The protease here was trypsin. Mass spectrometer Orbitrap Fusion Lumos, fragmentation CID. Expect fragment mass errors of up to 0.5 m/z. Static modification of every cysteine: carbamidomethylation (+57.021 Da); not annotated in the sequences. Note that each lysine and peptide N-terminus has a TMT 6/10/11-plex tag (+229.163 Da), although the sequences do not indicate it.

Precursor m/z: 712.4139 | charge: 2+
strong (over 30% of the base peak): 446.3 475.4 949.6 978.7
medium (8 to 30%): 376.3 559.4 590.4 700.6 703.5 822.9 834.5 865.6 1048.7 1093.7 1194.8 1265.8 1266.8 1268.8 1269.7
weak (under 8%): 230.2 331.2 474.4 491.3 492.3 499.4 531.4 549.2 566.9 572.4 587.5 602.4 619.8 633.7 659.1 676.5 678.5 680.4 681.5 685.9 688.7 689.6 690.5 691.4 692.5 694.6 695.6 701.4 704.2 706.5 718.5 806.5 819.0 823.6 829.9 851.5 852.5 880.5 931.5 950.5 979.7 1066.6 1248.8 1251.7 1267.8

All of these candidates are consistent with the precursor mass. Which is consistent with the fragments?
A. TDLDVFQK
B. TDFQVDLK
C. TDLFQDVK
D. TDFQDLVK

Answer: C

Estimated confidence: 0.99
Fragment annotation: b6 949.6, y2 475.4, b2 446.3, y6 978.7, y1 376.3, prec-H2O^2+ 703.5, b3 559.4, y5 865.6, b7 1048.7, y3 590.4, y7 1093.7, b5 834.5, a4 678.5, b4 706.5, b6 M+1 950.5, b1 331.2, a3 531.4, y4 718.5, y6 M+1 979.7, b6-H2O 931.5